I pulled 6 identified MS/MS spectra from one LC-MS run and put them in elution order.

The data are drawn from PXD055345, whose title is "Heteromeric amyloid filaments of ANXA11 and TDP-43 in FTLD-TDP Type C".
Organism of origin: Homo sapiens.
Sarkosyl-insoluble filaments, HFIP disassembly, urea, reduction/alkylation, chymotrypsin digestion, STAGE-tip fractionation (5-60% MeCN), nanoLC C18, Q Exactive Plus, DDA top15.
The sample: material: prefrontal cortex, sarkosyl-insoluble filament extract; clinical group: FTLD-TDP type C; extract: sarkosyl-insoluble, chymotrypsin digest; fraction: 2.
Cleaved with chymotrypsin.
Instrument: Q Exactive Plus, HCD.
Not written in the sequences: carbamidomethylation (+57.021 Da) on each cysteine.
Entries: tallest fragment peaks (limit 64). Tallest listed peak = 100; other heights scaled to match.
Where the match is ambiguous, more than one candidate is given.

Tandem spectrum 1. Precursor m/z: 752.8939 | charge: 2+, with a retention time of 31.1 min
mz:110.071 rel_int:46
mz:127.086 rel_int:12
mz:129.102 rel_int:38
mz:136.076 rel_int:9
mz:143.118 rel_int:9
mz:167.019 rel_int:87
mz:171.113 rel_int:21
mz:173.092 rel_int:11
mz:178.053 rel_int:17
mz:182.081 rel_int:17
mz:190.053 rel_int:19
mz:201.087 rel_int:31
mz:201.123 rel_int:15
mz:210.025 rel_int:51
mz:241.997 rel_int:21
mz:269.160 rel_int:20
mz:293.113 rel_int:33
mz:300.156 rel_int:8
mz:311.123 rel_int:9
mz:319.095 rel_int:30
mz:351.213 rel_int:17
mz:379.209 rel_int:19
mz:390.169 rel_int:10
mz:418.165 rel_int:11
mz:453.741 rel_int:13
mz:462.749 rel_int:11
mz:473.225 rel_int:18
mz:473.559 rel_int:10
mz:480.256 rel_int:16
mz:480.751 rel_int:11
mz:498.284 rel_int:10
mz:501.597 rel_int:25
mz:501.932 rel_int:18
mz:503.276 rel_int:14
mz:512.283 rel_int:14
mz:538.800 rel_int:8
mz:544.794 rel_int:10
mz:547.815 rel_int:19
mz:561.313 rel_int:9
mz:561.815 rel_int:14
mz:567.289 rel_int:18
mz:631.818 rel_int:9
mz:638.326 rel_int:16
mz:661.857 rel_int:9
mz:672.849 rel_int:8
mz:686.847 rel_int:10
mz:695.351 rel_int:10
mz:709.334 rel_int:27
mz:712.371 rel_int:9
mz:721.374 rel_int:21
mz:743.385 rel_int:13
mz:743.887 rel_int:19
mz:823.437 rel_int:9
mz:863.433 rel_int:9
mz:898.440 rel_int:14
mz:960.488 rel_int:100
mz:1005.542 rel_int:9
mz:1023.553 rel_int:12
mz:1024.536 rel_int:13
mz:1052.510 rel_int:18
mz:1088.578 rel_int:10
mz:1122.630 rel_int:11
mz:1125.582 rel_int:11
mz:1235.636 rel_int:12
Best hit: VAAHTSAGKTVVAEY picked at isotope +1
Confidence: very high, 99%
Peak labels:
y1: 182.081
y2: 311.123
y10: 1024.536
y11: 1125.582
y12(2+): 631.818
b2: 171.113
b4: 379.209
b5: 480.256
b6: 567.289
b7: 638.326
b8: 695.351
b9: 823.437
b10(2+): 462.749
b11: 1023.553
b11(2+): 512.283
b12: 1122.630
b12(2+): 561.815
b14(2+): 661.857
y2-H2O: 293.113
b10-H2O(2+): 453.741
b11-H2O: 1005.542
b11-H2O(2+): 503.276
a2: 143.118
a4: 351.213
precursor-H2O(2+): 743.385
precursor-NH3(2+): 743.887
int. VAE: 300.156
imm. H: 110.071
imm. Y: 136.076

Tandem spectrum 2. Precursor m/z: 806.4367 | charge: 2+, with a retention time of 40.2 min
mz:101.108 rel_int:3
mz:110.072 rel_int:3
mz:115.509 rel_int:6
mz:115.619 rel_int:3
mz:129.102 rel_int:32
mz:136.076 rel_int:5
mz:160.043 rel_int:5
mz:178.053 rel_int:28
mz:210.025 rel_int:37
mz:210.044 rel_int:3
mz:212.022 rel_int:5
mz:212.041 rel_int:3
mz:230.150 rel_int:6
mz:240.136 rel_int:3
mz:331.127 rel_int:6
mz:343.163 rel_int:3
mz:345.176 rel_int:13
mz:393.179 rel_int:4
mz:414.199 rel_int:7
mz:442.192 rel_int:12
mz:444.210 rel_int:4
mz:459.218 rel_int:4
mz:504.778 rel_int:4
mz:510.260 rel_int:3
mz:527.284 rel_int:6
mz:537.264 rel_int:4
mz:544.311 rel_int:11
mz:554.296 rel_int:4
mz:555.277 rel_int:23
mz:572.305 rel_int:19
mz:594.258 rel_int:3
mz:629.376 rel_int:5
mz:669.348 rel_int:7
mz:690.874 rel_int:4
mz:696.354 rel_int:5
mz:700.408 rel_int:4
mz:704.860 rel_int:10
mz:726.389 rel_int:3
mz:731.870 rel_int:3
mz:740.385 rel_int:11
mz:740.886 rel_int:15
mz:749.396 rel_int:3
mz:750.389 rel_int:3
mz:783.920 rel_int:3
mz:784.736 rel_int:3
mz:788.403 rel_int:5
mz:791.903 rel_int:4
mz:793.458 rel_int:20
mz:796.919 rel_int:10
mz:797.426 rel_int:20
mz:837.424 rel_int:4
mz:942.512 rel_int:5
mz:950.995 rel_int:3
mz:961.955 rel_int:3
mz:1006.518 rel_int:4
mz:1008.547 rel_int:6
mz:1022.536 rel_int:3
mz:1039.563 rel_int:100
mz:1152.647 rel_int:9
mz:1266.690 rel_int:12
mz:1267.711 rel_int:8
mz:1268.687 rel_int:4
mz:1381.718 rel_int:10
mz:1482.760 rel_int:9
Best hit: KTDNLPNQARAQAAL picked at isotope +1
Confidence: very high, 99%
Peak labels:
y6: 629.376
y7: 700.408
y9: 942.512
y10: 1039.563
y11: 1152.647
y12: 1266.690
y13: 1381.718
y14: 1482.760
b2: 230.150
b3: 345.176
b4: 459.218
b5: 572.305
b6: 669.348
b13(2+): 704.860
b14(2+): 740.385
y10-NH3: 1022.536
b4-NH3: 442.192
b5-H2O: 554.296
b5-NH3: 555.277
b13-NH3(2+): 696.354
b14-NH3(2+): 731.870
a1: 101.108
a5: 544.311
precursor-H2O(2+): 796.919
precursor-NH3(2+): 797.426
int. TDN: 331.127
int. DNL: 343.163
int. TDNL: 444.210
b14(2+) 13C: 740.886

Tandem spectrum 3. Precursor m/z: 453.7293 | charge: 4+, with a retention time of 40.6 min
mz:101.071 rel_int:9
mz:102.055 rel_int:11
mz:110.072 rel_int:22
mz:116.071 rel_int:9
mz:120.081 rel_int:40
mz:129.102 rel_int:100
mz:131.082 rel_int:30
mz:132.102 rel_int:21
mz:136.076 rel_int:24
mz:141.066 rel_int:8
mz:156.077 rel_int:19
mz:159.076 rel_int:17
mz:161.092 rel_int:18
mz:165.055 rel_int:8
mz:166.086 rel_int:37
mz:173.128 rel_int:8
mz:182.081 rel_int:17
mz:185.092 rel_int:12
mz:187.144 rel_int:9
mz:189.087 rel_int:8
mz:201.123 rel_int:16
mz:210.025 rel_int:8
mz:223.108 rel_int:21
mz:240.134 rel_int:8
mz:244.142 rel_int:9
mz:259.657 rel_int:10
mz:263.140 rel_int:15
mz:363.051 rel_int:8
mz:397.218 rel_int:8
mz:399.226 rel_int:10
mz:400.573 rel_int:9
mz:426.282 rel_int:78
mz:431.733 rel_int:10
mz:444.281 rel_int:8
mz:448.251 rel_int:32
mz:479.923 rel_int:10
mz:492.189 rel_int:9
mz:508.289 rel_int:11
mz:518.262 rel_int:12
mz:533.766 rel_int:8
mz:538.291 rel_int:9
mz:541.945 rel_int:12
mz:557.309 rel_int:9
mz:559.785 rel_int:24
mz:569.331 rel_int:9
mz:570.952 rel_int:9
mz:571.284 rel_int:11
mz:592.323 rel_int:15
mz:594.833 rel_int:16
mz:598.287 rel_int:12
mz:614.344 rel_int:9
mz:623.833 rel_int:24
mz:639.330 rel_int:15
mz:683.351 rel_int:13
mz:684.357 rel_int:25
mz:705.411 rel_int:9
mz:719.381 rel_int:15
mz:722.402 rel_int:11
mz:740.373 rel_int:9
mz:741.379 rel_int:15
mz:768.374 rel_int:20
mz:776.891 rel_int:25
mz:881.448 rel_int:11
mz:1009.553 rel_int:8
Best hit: TSADGNEKKIEMVRAY
Confidence: very high, 99%
Peak labels:
y1: 182.081
y4: 508.289
y5: 639.330
y6: 768.374
y7: 881.448
y8: 1009.553
y9(2+): 569.331
y12(2+): 719.381
y12(3+): 479.923
y13(2+): 776.891
y13(3+): 518.262
y14(3+): 541.945
y15(3+): 570.952
b2: 189.087
a2: 161.092
imm. E: 102.055
imm. Y: 136.076
y15(3+) 13C: 571.284

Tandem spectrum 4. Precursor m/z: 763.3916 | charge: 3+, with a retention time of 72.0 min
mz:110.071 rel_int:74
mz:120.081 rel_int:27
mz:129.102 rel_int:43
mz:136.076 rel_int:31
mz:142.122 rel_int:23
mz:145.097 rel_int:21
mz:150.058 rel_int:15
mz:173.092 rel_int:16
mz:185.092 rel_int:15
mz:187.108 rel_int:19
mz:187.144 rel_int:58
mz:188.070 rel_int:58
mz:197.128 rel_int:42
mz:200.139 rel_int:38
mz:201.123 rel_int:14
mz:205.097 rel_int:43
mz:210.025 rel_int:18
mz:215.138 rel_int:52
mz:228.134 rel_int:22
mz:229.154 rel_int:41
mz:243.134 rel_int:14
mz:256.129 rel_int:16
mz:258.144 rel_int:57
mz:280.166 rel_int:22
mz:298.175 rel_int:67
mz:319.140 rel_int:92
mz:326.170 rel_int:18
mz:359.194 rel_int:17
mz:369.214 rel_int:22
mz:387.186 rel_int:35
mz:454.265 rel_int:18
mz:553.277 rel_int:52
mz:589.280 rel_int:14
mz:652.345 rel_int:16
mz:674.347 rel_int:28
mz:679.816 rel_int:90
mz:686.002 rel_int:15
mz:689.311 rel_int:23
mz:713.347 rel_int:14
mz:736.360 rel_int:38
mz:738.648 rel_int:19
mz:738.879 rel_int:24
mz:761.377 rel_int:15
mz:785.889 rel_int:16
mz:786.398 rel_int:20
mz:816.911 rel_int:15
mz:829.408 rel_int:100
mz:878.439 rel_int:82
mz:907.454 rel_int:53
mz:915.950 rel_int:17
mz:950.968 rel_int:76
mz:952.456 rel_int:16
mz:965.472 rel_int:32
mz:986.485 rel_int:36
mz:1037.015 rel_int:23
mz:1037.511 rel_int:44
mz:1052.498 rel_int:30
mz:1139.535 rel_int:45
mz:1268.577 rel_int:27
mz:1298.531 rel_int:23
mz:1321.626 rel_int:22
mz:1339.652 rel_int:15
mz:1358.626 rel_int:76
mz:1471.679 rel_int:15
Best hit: LTTASGVSVLPQNRSSPCIHY picked at isotope +1
Confidence: very high, 99%
Peak labels:
y2: 319.140
y5: 689.311
y11: 1358.626
y11(2+): 679.816
y12(2+): 736.360
y13(2+): 785.889
y14(2+): 829.408
y16(2+): 907.454
y17(2+): 950.968
y18(2+): 986.485
y19(2+): 1037.015
b2: 215.138
b2-H2O: 197.128
b3-H2O: 298.175
b4-H2O: 369.214
a2: 187.144
int. TA-CO: 145.097
int. TA: 173.092
int. SP: 185.092
int. VS: 187.108
imm. H: 110.071
imm. Y: 136.076
y19(2+) 13C: 1037.511

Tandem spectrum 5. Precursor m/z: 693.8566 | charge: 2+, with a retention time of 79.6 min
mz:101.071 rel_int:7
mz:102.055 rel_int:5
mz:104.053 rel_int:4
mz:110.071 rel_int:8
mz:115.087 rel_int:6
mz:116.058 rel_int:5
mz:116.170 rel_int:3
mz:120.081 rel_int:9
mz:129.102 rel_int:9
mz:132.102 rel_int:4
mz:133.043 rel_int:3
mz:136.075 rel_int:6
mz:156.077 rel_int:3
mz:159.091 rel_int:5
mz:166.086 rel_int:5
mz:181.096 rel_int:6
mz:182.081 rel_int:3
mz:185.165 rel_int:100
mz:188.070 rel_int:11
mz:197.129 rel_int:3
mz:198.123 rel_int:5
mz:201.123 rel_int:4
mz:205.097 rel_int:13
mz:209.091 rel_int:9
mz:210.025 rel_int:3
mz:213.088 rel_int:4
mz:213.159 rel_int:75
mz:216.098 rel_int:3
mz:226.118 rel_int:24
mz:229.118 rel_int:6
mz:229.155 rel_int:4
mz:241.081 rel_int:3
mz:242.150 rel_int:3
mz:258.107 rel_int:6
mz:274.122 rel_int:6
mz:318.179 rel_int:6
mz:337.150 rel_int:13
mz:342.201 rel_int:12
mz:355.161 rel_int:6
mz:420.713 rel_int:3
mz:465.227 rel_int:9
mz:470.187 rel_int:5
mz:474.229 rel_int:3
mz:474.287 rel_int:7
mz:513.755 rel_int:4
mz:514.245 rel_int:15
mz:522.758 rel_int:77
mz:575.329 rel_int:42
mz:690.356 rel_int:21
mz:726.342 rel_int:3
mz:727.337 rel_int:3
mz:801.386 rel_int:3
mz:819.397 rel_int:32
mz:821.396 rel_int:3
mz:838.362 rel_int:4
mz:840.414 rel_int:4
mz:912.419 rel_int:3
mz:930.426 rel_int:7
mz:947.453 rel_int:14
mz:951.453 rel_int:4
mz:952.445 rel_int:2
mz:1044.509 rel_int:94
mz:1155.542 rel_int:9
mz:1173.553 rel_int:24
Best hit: LVEPQEDTRLW picked at isotope +1
Confidence: very high, 99%
Peak labels:
y1: 205.097
y2: 318.179
y4: 575.329
y5: 690.356
y6: 819.397
y7: 947.453
y7(2+): 474.229
y8: 1044.509
y8(2+): 522.758
y9: 1173.553
b2: 213.159
b3: 342.201
y6-H2O: 801.386
y7-NH3: 930.426
y7-H2O(2+): 465.227
y8-H2O(2+): 513.755
y8-NH3(2+): 514.245
y9-H2O: 1155.542
a2: 185.165
int. PQ-CO: 198.123
int. VE-CO: 201.123
int. PQ: 226.118
int. VE: 229.118
int. QE: 258.107
int. EPQ-H2O: 337.150
int. EPQ: 355.161
int. PQED: 470.187
int. PQEDTR: 727.337
imm. Q: 101.071
imm. E: 102.055
imm. W: 159.091

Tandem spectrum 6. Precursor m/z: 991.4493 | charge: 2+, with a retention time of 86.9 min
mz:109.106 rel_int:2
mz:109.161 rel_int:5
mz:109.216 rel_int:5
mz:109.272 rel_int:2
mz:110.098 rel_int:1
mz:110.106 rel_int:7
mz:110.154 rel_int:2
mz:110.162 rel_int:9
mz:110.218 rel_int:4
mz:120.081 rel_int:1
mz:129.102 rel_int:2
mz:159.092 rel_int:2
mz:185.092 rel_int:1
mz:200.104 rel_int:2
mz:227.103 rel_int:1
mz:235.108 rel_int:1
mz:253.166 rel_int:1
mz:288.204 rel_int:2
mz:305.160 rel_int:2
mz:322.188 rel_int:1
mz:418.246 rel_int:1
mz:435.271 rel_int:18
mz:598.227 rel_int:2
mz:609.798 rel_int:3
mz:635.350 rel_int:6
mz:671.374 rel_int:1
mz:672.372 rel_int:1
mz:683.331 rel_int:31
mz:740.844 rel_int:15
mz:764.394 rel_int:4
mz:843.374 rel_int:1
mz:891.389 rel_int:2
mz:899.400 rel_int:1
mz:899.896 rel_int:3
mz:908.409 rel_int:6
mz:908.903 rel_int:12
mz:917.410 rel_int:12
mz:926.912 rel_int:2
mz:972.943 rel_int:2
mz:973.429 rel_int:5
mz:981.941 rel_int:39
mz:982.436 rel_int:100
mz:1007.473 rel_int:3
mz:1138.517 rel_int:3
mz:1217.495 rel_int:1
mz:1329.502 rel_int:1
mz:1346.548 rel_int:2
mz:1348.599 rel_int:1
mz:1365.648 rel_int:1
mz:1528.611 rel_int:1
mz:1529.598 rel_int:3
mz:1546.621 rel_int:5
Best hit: QAWDDARMGGEEAEIRF picked at isotope +1
Confidence: very high, 99%
Peak labels:
y2: 322.188
y3: 435.271
y5: 635.350
y6: 764.394
y9: 1007.473
y10: 1138.517
y12: 1365.648
y12(2+): 683.331
y13(2+): 740.844
y15(2+): 891.389
y16(2+): 926.912
b2: 200.104
b7: 843.374
b11: 1217.495
b12: 1346.548
b14: 1546.621
b16(2+): 908.409
y2-NH3: 305.160
y3-NH3: 418.246
b5-H2O: 598.227
b12-NH3: 1329.502
b14-H2O: 1528.611
b14-NH3: 1529.598
b16-H2O(2+): 899.400
b16-NH3(2+): 899.896
precursor-H2O(2+): 981.941
precursor-NH3(2+): 982.436
imm. F: 120.081
imm. W: 159.092
b16(2+) 13C: 908.903